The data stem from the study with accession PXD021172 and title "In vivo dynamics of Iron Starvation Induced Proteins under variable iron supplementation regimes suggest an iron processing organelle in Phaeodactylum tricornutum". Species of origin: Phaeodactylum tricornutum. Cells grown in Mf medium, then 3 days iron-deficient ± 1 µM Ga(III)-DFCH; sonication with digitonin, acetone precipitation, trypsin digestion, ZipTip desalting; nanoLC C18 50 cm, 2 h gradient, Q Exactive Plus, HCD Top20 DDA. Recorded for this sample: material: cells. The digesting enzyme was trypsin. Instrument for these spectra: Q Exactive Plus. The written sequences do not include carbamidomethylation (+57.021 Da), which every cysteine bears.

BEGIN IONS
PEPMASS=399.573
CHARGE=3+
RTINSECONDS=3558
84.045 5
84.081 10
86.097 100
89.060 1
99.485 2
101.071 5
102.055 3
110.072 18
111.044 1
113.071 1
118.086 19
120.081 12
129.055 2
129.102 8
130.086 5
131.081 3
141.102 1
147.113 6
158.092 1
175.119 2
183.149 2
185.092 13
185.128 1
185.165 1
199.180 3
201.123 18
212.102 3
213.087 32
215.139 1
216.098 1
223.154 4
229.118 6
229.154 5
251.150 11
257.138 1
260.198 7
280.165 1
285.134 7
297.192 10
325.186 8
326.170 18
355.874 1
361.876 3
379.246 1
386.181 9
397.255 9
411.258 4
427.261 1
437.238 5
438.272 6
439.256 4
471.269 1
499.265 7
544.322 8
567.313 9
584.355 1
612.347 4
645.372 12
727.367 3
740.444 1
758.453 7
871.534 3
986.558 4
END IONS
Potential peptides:
- LPDLLTFHLK [near certain, 99%]
Mods: none; Share of listed intensity explained: 75%; Cleavages seen: 9 of 9; Stretches of unproven order: none
Assignments:
  84.081 immonium K-17
  86.097 immonium L/I
  110.072 immonium H
  120.081 immonium F
  129.102 y1-18
  130.086 y1-17
  147.113 y1
  183.149 a2
  185.092 int(PD-28)
  201.123 int(DL-28)
  213.087 int(PD)
  215.139 int(LT)
  223.154 int(HL-28)
  229.118 int(DL)
  251.150 int(HL)
  257.138 int(FH-28)
  260.198 y2
  285.134 int(FH)
  326.170 b3
  361.876 y9^3
  379.246 y3-18
  386.181 int(TFH)
  397.255 y3
  411.258 a4
  427.261 y7-18^2
  439.256 b4
  499.265 int(LTFH)
  544.322 y4
  645.372 y5
  740.444 y6-18
  758.453 y6
  871.534 y7
  986.558 y8